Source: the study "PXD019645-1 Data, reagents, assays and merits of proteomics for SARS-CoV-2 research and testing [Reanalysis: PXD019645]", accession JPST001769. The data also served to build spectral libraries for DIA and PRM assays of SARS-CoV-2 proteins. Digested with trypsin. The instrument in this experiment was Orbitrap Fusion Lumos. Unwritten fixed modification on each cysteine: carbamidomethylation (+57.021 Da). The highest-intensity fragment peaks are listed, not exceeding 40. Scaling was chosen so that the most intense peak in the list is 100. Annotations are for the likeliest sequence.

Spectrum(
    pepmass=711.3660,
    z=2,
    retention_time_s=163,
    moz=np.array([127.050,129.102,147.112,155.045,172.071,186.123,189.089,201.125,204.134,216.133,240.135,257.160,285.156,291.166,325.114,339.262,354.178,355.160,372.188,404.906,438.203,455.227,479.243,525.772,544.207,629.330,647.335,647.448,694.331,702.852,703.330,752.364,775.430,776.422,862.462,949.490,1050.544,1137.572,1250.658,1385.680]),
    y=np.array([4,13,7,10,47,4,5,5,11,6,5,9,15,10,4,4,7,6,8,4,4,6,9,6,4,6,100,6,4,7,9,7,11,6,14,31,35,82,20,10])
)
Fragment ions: 147.112 y1 | 204.134 y2 | 291.166 y3 | 479.243 y5 | 647.335 y7 | 775.430 y8 | 862.462 y9 | 949.490 y10 | 1050.544 y11 | 525.772 y11²⁺ | 1137.572 y12 | 1250.658 y13 | 172.071 b2 | 285.156 b3 | 372.188 b4 | 129.102 y1-H2O | 186.123 y2-H2O | 629.330 y7-H2O | 155.045 b2-NH3 | 354.178 b4-H2O | 355.160 b4-NH3 | 455.227 b5-H2O | 257.160 a3 | 702.852 parent-NH3²⁺ | 189.089 internal ST | 201.125 internal IS | 216.133 internal SK
Best match: GNISTSSKPASTSGK 99%
Calculated monoisotopic mass: 1420.7158 Da
Share of listed intensity explained: 87%
Cleavages seen: 11 of 14
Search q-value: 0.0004
Observed mass: 1420.717 Da